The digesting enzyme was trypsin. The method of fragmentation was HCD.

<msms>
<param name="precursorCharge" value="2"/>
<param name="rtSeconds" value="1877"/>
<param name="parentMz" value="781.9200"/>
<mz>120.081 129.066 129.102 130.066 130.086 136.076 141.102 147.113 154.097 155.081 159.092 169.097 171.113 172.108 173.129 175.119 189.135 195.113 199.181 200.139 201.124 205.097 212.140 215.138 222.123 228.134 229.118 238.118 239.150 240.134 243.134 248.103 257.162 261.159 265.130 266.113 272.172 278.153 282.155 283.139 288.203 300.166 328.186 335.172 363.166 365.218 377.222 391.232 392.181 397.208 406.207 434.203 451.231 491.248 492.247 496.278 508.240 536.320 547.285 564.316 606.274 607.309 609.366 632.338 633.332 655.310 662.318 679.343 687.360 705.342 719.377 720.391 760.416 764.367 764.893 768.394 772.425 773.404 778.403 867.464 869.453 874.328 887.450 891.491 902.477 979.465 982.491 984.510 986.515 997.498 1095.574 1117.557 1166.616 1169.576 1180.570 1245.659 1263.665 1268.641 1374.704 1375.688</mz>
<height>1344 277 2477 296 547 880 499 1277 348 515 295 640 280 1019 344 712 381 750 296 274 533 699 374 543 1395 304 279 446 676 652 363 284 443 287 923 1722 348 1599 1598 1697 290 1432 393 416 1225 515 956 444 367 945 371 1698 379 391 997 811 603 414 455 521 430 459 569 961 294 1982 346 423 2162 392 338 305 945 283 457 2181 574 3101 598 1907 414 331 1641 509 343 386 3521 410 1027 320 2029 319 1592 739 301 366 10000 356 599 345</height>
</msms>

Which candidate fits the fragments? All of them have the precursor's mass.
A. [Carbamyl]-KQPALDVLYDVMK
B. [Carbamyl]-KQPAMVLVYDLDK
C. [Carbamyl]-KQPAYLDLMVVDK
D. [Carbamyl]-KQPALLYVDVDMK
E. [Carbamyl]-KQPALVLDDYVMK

A - [Carbamyl]-KQPALDVLYDVMK. Matched b and y ion counts: 14 for A, 7 for B, 7 for C, 10 for D and 11 for E.

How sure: almost certain
Marked peaks:
| m/z | ion |
|---|---|
| 147.113 | y1 |
| 278.153 | y2 |
| 377.222 | y3 |
| 492.247 | y4 |
| 655.310 | y5 |
| 768.394 | y6 |
| 867.464 | y7 |
| 982.491 | y8 |
| 1095.574 | y9 |
| 1166.616 | y10 |
| 1263.665 | y11 |
| 632.338 | y11^2+ |
| 172.108 | b1 |
| 300.166 | b2 |
| 129.102 | y1-H2O |
| 130.086 | y1-NH3 |
| 1245.659 | y11-H2O |
| 1374.704 | y12-NH3 |
| 687.360 | y12-H2O^2+ |
| 282.155 | b2-H2O |
| 283.139 | b2-NH3 |
| 451.231 | b4-NH3 |
| 564.316 | b5-NH3 |
| 679.343 | b6-NH3 |
| 778.403 | b7-NH3 |
| 891.491 | b8-NH3 |
| 1169.576 | b10-NH3 |
| 1268.641 | b11-NH3 |
| 272.172 | a2 |
| 773.404 | precursor-NH3^2+ |
| 141.102 | internal-PA-CO |
| 169.097 | internal-PA |
| 201.124 | internal-LD-CO |
| 229.118 | internal-LD |
| 328.186 | internal-LDV |
| 392.181 | internal-LYD |
| 397.208 | internal-PALD |
| 491.248 | internal-DVLY |
| 496.278 | internal-PALDV |
| 136.076 | immonium Y |